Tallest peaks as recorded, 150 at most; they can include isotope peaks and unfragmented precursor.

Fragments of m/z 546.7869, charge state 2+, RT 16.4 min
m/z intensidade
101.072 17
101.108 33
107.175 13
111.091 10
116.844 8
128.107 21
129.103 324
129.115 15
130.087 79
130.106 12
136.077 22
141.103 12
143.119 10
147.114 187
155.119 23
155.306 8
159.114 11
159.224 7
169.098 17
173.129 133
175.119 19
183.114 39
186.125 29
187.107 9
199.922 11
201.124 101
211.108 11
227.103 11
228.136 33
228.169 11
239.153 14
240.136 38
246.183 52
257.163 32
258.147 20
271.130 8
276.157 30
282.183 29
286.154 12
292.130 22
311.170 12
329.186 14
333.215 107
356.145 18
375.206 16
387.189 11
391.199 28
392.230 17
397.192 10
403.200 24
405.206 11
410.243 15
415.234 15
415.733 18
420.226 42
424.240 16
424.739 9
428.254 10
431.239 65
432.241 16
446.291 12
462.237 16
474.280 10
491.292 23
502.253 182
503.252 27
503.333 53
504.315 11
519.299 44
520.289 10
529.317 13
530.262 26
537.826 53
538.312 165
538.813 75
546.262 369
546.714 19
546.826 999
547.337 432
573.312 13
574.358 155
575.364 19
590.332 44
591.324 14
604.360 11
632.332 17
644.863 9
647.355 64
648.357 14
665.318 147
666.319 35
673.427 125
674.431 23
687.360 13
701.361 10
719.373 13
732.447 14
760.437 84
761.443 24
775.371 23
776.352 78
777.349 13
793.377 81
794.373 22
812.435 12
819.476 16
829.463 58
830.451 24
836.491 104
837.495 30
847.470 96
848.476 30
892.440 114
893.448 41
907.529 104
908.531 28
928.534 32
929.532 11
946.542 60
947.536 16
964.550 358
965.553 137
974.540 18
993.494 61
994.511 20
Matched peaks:
  147.114 y1
  276.157 y2
  502.253 y4
  665.318 y5
  793.377 y6
  397.192 y6(2+)
  892.440 y7
  993.494 y8
  201.124 b2
  428.254 b4
  129.103 y1-H2O
  130.087 y1-NH3
  258.147 y2-H2O
  387.189 y3-H2O
  775.371 y6-H2O
  776.352 y6-NH3
  183.114 b2-H2O
  282.183 b3-H2O
  410.243 b4-H2O
  573.312 b5-H2O
  173.129 a2
  311.170 internal TVQ-H2O
  329.186 internal TVQ
  356.145 internal PEE
  391.199 internal VQY
  101.072 immonium Q
  101.108 immonium K
  136.077 immonium Y
  130.106 y1-H2O iso1
  503.252 y4 iso1
  666.319 y5 iso1
  777.349 y6-NH3 iso1
  794.373 y6 iso1
  893.448 y7 iso1
Top hit: VTVQYPEEK (secure, 99%)
PTMs: none
Elemental formula: C49H77N11O17
Error: +8.6 ppm
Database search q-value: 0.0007
Residues whose order the peaks leave open: P6-E7
Likely also present: KGAYVAGISVK (2+, m/z 546.83): b2 186.125, y2 246.183, b3 257.163, y3 333.215, b4 420.226, b5 519.299, y6 574.358, b6 590.332, b7 647.355, y7 673.427, b8 760.437, y8 836.491, b9 847.470, y9 907.529, b10 946.542, y10 964.550

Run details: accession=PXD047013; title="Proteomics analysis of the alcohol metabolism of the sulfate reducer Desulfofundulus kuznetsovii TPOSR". Sample source (organism): Desulfofundulus sp. TPOSR. The sample: strain: TPOSR (DSM 110707); genome: GCF_011393055.1; material: cells; treatment: lactate (20 mM) as electron donor; time: mid-exponential phase. Digestion was done with trypsin. Acquisition: HCD on Orbitrap Exploris 480.